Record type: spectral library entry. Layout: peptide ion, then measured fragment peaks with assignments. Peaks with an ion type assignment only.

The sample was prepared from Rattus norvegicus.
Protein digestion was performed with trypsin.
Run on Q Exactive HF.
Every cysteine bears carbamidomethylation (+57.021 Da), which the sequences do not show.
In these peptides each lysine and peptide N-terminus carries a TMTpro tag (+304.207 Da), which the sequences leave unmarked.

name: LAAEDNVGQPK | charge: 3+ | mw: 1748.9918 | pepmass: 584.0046
Product m/z	intensity (%)	assignment
305.214	29.36	intact tag
418.298	20.55	b_1
451.320	66.35	y_1
489.333	27.59	b_2
548.373	100.00	y_2
560.373	23.80	b_3
689.416	17.55	b_4
733.453	28.92	y_4
918.484	37.51	b_6
Match probability: 99%